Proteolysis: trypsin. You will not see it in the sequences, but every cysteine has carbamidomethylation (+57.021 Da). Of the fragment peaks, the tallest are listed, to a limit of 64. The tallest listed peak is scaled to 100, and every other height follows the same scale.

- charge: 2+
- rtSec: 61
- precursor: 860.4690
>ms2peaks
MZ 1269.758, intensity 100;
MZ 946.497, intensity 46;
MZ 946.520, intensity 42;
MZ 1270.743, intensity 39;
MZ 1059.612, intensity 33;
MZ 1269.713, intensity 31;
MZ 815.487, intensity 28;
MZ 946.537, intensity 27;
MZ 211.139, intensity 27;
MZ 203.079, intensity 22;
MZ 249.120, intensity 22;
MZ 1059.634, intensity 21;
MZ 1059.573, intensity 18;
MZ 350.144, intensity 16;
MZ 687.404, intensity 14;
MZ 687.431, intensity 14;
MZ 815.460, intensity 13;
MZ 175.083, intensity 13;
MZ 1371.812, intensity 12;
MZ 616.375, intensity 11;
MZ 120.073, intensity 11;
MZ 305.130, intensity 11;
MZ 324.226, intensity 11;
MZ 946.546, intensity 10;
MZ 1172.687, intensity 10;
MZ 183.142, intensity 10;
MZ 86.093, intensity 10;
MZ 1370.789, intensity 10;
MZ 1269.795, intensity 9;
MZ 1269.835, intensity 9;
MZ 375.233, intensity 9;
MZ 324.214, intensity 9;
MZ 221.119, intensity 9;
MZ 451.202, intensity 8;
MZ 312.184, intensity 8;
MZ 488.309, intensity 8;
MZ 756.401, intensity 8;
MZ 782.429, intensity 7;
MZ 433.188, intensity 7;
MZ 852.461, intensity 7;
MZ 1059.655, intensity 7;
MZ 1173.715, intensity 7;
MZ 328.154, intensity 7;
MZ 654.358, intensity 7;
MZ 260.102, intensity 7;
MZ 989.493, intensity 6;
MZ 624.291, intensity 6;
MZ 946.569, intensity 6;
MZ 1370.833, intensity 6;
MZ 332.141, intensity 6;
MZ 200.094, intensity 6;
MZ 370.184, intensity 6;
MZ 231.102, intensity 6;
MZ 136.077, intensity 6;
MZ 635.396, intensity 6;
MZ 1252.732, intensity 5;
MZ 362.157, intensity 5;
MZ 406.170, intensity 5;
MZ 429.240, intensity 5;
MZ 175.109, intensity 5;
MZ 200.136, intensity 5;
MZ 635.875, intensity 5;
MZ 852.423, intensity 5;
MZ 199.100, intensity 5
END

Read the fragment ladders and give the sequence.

With a charge of 2+, the precursor at m/z 860.4690 amounts to 1718.923 Da as a neutral molecule.

Stepping through the y ions from the C-terminus, beginning from water plus a proton (19.018):
y 375.233: +356.215 = a stretch that the mass alone does not identify
y 488.309: +113.076 = L/I
y 616.375: +128.066 = Q
y 687.404: +71.029 = A
y 815.460: +128.056 = Q
y 946.520: +131.060 = M
y 1059.612: +113.092 = L/I
y 1172.687: +113.075 = L/I
y 1370.789: +198.102 = a gap consistent with P + T
The whole peptide (MH+) lies 349.14 above the last y ion, matching a gap consistent with W + Y

From a start of one proton (1.007), the b ions read from the N-terminal end:
b2 203.079: +202.072 = a gap consistent with A + M, or D + S
b3 350.144: +147.065 = F
b4 451.202: +101.058 = T

Between the cleavages of b 451.202 and y 1172.687, by the precursor mass: 97.05 = P

These steps get as far as [gap 202.072]FTPLLMQAQL[gap 356.215], leaving the gaps open. Read L as L or I.

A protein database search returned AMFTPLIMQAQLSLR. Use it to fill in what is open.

202.072 = AM (calculated 202.078)
356.215 = SLR (calculated 356.217)
Its calculated mass is 1718.921 Da, and the precursor gives 1718.923.

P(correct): 0.99
Annotated peaks:
375.233,y(3)
488.309,y(4)
616.375,y(5)
687.404,y(6)
815.460,y(7)
946.520,y(8)
1059.612,y(9)
1172.687,y(10)
1269.713,y(11)
635.396,y(11)++
1370.789,y(12)
203.079,b(2)
350.144,b(3)
451.202,b(4)
1252.732,y(11)-NH3
332.141,b(3)-H2O
433.188,b(4)-H2O
756.401,b(7)-H2O
175.083,a(2)
324.226,int(PLI)
654.358,int(PLIMQA)
86.093,Imm-L/I
1371.812,y(12) isotope